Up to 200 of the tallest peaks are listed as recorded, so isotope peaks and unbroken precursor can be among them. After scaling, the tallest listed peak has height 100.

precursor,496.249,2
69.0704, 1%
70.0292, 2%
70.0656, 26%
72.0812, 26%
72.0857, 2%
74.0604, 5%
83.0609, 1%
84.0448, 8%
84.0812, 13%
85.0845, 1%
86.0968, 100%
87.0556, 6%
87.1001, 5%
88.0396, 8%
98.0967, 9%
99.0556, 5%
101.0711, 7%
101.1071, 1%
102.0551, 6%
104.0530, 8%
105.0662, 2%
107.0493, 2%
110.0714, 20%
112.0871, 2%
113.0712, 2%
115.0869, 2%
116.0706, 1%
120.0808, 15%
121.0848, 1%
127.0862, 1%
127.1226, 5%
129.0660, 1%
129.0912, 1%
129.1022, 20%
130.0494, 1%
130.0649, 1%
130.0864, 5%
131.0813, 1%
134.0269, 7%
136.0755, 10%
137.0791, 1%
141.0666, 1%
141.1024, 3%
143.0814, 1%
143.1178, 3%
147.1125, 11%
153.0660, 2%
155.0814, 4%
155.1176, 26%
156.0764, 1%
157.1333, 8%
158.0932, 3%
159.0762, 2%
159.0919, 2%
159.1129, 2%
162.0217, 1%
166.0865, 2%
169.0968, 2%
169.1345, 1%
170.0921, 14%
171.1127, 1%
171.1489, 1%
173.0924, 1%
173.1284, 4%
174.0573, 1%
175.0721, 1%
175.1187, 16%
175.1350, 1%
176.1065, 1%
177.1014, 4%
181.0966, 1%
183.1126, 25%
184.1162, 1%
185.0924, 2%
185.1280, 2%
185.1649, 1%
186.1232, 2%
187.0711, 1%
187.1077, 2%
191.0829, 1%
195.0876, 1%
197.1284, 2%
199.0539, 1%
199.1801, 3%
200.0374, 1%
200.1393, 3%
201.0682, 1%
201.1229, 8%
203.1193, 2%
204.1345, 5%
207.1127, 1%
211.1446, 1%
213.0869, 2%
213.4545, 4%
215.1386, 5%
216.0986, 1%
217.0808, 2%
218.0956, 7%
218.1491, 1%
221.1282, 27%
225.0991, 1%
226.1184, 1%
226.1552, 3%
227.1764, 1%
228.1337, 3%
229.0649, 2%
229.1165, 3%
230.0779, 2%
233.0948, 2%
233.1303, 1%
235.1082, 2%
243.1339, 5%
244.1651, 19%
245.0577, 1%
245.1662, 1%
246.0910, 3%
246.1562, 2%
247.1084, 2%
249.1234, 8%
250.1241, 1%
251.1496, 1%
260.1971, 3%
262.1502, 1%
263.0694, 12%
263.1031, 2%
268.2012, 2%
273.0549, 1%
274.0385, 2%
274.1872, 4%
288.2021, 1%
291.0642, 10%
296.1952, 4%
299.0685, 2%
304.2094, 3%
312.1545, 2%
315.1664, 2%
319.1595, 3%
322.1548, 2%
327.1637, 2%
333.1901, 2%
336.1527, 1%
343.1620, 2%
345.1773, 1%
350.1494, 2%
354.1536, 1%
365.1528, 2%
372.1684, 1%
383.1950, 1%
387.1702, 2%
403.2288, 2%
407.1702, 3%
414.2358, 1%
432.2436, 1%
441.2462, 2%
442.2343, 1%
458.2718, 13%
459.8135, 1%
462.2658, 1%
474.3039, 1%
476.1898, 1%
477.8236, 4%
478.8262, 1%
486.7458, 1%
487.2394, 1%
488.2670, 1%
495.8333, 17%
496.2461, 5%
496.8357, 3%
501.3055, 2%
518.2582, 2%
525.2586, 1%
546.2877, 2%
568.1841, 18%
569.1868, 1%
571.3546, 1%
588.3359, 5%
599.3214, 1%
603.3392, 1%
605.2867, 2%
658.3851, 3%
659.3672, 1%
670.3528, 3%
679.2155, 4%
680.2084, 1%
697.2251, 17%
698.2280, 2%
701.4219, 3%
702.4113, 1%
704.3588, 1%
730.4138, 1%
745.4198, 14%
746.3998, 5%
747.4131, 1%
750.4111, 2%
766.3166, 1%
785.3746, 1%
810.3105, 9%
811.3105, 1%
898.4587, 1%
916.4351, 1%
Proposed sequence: NMSLNIDGK
How sure: 99%
Runners-up: -
PTMs: none; Molecular formula: C40H70N12O15S; Calculated monoisotopic mass: 990.4804 Da; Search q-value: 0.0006; From protein: DIRAS family GTPase 1 (DIRAS1, F7E991); Order not fixed by the main ion series: N1-M2
Matched peaks:
84.08	immonium K-17
85.08	immonium K-17 iso1
86.10	immonium L/I
87.06	a1
87.10	immonium L/I iso1
88.04	immonium D
101.11	immonium K
104.05	immonium M
129.10	y1-18
130.09	y1-17
147.11	y1
186.12	y2-18
187.11	y2-17
204.13	y2
218.10	a2
229.06	b2-17
246.09	b2
315.17	internal-SLN
319.16	y3
343.16	internal-NID
414.24	y4-18
432.24	y4
487.24	parent-18(2+)
496.25	parent(2+)
546.29	y5
659.37	y6
746.40	y7

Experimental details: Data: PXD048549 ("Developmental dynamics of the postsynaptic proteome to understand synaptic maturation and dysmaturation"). Species in the dataset: Callithrix jacchus and Mus musculus. Experimental condition: health: normal; time: adult; extract: postsynaptic density fraction. The digest was prepared with trypsin. Instrument = Q Exactive HF-X; fragmentation = HCD.